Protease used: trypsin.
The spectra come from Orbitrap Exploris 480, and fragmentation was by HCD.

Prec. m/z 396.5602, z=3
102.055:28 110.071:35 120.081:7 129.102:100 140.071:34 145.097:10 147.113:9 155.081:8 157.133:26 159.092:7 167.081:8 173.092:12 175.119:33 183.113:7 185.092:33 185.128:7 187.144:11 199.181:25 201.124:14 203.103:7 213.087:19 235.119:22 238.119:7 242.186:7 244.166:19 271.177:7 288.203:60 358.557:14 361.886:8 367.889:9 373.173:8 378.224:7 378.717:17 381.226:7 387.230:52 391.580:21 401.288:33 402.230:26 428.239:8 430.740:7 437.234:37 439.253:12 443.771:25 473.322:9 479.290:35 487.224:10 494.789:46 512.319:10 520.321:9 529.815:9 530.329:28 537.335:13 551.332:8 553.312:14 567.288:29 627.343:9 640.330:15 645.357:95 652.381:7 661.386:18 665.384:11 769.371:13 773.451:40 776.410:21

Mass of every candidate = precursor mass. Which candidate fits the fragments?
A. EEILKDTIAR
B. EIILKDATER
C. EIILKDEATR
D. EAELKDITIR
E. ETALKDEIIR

(E)

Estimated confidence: near certain, 99%
Interpreted peaks: a1 at 102.055, int TA-CO at 145.097, int TA-H2O at 155.081, int AL-CO at 157.133, int TA at 173.092, y1 at 175.119, int AL at 185.128, a2 at 203.103, b2-H2O at 213.087, int LK at 242.186, y2-NH3 at 271.177, y2 at 288.203, int KDE at 373.173, y6-H2O++ at 378.224, y6-NH3++ at 378.717, y6++ at 387.230, y3 at 401.288, y7++ at 443.771, y8++ at 479.290, y4-H2O at 512.319, y9++ at 529.815, y4 at 530.329, y5-H2O at 627.343, b6-H2O at 640.330, y5 at 645.357, b7-H2O at 769.371, y6 at 773.451